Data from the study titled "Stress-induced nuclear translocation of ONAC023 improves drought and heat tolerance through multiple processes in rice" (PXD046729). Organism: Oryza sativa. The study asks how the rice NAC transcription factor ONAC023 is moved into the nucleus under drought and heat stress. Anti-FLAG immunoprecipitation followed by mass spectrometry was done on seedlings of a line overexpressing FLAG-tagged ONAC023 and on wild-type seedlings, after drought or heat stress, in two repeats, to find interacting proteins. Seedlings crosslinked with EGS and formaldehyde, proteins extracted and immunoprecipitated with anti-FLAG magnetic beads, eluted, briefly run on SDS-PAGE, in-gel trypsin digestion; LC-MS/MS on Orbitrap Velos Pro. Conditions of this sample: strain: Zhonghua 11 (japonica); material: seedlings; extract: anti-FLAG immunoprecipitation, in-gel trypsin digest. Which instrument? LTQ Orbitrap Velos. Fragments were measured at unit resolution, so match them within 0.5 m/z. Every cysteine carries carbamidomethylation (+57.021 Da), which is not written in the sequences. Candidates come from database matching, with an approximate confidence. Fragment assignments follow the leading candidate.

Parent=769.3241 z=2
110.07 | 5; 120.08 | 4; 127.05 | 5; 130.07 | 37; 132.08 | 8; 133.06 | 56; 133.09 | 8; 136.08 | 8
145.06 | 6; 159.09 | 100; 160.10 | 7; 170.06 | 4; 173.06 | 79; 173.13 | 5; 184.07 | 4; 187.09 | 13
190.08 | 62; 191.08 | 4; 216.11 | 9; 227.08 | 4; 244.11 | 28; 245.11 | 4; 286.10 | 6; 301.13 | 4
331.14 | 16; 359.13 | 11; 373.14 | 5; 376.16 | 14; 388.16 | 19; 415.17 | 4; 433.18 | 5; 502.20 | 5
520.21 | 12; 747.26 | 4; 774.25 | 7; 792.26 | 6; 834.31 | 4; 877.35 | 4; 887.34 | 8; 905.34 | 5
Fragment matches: none made
Best match: unassigned